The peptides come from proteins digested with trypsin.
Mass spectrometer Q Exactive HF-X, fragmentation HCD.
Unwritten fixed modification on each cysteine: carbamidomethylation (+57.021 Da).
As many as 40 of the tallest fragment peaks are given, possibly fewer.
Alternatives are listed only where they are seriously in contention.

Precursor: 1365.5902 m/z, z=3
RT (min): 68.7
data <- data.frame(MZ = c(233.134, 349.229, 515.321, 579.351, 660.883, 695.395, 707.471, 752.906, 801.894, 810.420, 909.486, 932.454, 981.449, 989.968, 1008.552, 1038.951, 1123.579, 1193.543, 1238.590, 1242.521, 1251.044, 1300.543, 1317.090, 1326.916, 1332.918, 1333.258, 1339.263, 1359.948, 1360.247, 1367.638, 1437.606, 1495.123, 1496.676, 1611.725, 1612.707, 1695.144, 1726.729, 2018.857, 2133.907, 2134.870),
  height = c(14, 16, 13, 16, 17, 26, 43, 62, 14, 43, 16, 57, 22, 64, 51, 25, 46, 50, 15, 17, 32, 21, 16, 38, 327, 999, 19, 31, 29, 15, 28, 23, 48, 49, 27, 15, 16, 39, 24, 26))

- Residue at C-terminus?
  Arginine, written R.

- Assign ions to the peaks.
  909.486 -> y8 | 1008.552 -> y9 | 1123.579 -> y10 | 1238.590 -> y11 | 1367.638 -> y12 | 1496.676 -> y13 | 1611.725 -> y14 | 1726.729 -> y15 | 2018.857 -> y17 | 2133.907 -> y18 | 349.229 -> b3 | 707.471 -> b6 | 515.321 -> b9 2+ | 579.351 -> b10 2+ | 660.883 -> b11 2+ | 801.894 -> b13 2+ | 981.449 -> b16 2+ | 1038.951 -> b17 2+ | 1242.521 -> b20 2+ | 233.134 -> b2-NH3 | 695.395 -> b12-H3PO4 2+ | 752.906 -> b13-H3PO4 2+ | 810.420 -> b14-H3PO4 2+ | 932.454 -> b16-H3PO4 2+ | 989.968 -> b17-H3PO4 2+ | 1193.543 -> b20-H3PO4 2+ | 1251.044 -> b21-H3PO4 2+ | 1437.606 -> b24-H3PO4 2+ | 1495.123 -> b25-H3PO4 2+ | 1332.918 -> prec-H3PO4 3+ | 1333.258 -> prec-H3PO4 3+ M+1

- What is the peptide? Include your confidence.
    SR[+6.0201]VPVR[+6.0201]PPQQYS[+79.9663]DDEDDYEDDEEDDVQNTNSALR[+6.0201] (prob. 99%)

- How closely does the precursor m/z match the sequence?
  Theoretical m/z = 1365.5884, thus error = +1.3 ppm.

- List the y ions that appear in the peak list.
  y8, y9, y10, y11, y12, y13, y14, y15, y17 and y18.

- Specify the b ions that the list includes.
  b3, b6, b9, b10, b11, b13, b16, b17 and b20.

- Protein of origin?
  Ubiquitin carboxyl-terminal hydrolase BAP1 (BAP1, Q92560), residues 384 to 417.